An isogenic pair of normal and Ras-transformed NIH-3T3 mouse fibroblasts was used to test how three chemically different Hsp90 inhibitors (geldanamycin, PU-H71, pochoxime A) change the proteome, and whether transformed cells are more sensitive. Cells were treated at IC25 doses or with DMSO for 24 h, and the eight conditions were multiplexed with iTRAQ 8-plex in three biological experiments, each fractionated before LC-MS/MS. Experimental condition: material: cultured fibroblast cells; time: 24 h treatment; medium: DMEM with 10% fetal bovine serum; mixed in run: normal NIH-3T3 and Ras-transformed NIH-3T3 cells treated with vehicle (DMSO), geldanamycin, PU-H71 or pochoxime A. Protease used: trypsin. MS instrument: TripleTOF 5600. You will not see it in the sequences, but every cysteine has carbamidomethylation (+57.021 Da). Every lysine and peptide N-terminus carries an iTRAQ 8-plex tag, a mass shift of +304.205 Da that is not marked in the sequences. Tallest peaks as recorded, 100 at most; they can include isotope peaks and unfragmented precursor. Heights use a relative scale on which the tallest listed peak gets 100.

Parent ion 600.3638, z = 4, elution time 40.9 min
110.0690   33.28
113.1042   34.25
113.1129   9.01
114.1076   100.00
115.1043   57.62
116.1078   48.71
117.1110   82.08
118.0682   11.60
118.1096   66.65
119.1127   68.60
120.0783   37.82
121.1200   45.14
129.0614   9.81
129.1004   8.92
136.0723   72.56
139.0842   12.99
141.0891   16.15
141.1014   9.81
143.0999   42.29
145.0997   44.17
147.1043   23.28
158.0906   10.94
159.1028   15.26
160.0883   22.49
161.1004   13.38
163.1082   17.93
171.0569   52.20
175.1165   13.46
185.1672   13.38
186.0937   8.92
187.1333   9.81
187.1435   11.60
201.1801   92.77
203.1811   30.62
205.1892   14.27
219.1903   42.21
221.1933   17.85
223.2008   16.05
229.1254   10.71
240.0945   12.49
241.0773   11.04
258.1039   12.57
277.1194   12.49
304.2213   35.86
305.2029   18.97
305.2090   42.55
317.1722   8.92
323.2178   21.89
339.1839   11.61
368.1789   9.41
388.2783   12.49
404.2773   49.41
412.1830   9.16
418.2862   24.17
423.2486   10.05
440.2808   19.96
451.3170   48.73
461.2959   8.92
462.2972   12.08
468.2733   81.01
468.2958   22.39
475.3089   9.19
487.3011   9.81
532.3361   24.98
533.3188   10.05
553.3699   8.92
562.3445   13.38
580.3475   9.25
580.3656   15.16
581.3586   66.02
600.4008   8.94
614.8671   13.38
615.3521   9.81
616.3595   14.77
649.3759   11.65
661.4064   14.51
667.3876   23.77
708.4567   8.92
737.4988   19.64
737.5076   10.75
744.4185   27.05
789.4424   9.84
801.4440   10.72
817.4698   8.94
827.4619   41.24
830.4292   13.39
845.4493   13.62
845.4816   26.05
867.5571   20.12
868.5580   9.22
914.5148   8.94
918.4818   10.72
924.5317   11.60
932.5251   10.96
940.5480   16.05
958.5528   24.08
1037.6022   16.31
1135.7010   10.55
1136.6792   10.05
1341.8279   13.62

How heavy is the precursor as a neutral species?
2397.426 Da, calculated as (m/z − 1.00728) × 4.

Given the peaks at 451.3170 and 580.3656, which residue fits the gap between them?
It works out to 129.0486, which fits glutamate (E) (residue mass 129.0426).

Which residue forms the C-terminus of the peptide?
It is lysine (K).

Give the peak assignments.
451.3170 (y1), 580.3656 (y2), 614.8671 (y5 2+), 1341.8279 (y6), 468.2733 (b1), 581.3586 (b2), 744.4185 (b3), 845.4816 (b4), 958.5528 (b5), 562.3445 (y2-H2O), 827.4619 (b4-H2O), 940.5480 (b5-H2O), 440.2808 (a1), 553.3699 (a2), 817.4698 (a4), 113.1042 (tag reporter), 113.1129 (tag reporter), 114.1076 (tag reporter), 115.1043 (tag reporter), 116.1078 (tag reporter), 117.1110 (tag reporter), 118.1096 (tag reporter), 119.1127 (tag reporter), 121.1200 (tag reporter)

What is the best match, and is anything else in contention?
YLYTLVITDKEK
Reliability: 0.99

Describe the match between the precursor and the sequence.
Using the theoretical m/z of 600.3645, one obtains an error of -1.1 ppm.

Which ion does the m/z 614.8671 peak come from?
The peak at m/z 614.8671 is y5 2+: the last 5 residues (TDKEK), charge 2+.

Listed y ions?
y1, y2, y5 and y6.